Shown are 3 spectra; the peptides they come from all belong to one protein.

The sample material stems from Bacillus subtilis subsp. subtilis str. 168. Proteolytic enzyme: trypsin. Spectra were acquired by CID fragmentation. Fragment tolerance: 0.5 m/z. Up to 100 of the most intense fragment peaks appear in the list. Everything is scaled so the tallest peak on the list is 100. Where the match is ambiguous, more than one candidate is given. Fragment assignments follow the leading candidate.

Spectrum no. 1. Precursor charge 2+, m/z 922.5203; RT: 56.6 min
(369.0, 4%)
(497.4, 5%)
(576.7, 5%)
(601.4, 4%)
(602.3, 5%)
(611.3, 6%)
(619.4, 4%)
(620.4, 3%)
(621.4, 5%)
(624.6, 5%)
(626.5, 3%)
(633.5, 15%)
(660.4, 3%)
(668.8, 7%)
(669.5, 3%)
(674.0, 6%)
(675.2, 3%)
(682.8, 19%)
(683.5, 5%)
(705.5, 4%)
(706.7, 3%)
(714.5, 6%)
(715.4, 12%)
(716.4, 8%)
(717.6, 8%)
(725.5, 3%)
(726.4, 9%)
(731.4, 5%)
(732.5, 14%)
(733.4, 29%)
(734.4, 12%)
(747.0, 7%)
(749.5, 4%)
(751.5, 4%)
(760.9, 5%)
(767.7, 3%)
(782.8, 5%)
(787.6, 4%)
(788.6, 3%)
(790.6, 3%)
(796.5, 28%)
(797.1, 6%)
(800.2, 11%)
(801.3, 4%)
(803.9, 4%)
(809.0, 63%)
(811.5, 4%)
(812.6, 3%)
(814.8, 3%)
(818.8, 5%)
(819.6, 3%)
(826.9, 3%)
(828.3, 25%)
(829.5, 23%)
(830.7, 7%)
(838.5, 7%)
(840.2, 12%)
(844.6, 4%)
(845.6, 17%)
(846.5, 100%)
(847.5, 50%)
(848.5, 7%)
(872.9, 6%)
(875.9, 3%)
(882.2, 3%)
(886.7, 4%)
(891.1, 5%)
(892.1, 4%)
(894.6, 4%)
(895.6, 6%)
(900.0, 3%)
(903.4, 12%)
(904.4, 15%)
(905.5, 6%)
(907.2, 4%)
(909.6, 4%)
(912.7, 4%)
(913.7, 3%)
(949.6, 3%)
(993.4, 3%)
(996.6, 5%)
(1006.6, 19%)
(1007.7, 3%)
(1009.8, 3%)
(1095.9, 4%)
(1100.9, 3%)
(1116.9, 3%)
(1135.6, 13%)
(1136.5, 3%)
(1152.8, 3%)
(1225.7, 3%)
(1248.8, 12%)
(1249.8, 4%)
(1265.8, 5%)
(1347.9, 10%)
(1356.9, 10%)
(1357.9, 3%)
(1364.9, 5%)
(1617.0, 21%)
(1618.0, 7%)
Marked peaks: 621.4 -> y5+, 749.5 -> y6+, 848.5 -> y7+, 949.6 -> y8+, 1006.6 -> y9+, 1135.6 -> y10+, 1248.8 -> y11+, 1347.9 -> y12+, 1617.0 -> y15+, 809.0 -> y15++, 497.4 -> b5+, 838.5 -> b8+, 895.6 -> b9+, 996.6 -> b10+, 796.5 -> b15++, 840.2 -> b16++, 800.2 -> y15-H2O++, 1007.7 -> y9+ iso1, 1136.5 -> y10+ iso1, 1249.8 -> y11+ iso1, 1618.0 -> y15+ iso1
Likeliest peptide: VKPGDVLEGTVQRLVSF
Conf.: 0.99

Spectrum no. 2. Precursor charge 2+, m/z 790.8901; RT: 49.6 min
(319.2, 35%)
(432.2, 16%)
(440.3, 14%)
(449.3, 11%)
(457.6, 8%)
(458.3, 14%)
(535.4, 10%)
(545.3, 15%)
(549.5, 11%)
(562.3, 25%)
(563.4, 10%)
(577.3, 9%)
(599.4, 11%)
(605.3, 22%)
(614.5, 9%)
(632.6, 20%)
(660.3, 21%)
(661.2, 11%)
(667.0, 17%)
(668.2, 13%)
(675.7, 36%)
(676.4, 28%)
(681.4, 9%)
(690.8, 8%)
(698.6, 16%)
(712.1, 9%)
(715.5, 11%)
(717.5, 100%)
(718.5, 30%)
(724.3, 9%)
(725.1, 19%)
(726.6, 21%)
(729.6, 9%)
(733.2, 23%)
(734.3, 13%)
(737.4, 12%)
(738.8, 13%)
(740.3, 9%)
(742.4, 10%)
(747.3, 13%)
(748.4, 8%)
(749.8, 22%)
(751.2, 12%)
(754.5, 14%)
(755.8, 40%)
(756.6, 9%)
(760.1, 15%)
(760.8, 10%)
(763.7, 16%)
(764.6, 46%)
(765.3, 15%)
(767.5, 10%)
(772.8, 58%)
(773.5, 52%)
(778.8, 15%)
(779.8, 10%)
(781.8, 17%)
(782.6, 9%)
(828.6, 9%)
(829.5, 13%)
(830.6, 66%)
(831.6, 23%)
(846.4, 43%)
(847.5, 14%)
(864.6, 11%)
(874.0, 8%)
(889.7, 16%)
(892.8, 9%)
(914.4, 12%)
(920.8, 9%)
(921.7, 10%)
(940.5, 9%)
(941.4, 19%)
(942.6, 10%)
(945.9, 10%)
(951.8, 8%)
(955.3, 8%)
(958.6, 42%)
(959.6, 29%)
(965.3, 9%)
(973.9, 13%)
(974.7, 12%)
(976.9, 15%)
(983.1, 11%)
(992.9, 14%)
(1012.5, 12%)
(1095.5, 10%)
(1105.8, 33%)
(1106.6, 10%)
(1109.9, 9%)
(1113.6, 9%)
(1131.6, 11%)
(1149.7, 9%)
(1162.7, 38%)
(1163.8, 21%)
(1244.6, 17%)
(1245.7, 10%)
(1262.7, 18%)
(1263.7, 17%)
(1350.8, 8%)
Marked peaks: 319.2 -> y3+, 432.2 -> y4+, 545.3 -> y5+, 660.3 -> y6+, 717.5 -> y7+, 830.6 -> y8+, 958.6 -> y9+, 1105.8 -> y10+, 1162.7 -> y11+, 1263.7 -> y12+, 632.6 -> y12++, 1350.8 -> y13+, 726.6 -> y14++, 864.6 -> b8+, 1149.7 -> b11+, 1262.7 -> b12+, 458.3 -> b5-H2O+, 605.3 -> b6-H2O+, 1131.6 -> b11-H2O+, 661.2 -> y6+ iso1, 718.5 -> y7+ iso1, 831.6 -> y8+ iso1, 959.6 -> y9+ iso1, 1106.6 -> y10+ iso1, 1163.8 -> y11+ iso1
Likeliest peptide: ETSTGFQLGDLIGDK
Conf.: 0.99

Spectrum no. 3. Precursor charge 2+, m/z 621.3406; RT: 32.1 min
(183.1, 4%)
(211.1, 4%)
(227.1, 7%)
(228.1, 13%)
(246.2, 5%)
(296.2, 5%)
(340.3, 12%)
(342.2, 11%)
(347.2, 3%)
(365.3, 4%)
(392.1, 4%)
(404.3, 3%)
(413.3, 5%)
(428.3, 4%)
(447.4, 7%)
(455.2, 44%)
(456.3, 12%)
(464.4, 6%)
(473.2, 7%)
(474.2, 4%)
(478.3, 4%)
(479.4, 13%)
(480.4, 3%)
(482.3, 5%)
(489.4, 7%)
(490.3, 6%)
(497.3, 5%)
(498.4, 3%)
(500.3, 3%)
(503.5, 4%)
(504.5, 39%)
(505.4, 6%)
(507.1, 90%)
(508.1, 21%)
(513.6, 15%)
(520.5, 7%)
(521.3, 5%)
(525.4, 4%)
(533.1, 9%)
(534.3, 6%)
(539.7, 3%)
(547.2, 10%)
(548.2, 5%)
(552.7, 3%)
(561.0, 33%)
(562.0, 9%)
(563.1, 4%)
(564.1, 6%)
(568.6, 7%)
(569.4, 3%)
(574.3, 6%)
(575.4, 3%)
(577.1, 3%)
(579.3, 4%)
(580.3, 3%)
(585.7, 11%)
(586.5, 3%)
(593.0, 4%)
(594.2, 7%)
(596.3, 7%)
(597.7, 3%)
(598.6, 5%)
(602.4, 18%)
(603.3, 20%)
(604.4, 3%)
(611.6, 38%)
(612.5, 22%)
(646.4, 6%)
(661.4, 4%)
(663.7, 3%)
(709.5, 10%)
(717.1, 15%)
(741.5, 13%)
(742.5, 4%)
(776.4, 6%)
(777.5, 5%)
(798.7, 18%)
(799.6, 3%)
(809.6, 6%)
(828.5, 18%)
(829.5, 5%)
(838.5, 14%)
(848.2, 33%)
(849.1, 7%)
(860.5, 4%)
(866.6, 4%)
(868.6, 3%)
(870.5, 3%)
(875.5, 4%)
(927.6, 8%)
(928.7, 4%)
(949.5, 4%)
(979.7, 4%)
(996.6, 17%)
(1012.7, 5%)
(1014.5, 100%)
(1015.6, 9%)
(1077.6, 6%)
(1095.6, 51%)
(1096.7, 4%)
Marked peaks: 246.2 -> y2+, 347.2 -> y3+, 404.3 -> y4+, 646.4 -> y6+, 860.5 -> y8+, 1014.5 -> y10+, 497.3 -> b5+, 596.3 -> b6+, 709.5 -> b7+, 838.5 -> b8+, 996.6 -> b10+, 1095.6 -> b11+, 211.1 -> b2-NH3+, 365.3 -> b4-NH3+, 479.4 -> b5-H2O+, 579.3 -> b6-NH3+, 1077.6 -> b11-H2O+, 228.1 -> b2+ or y2-H2O+, 1015.6 -> y10+ iso1, 1096.7 -> b11+ iso1
Likeliest peptide: VKPGDVLEGTVQ
Conf.: 0.99

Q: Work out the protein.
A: Small ribosomal subunit protein bS1 homolog (ypfD, P38494).

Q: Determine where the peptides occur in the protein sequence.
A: VKPGDVLEGTVQ (270-281), VKPGDVLEGTVQRLVSF (270-286), ETSTGFQLGDLIGDK (363-377).

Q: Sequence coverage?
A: The covered part amounts to 32 of 382 residues (8%).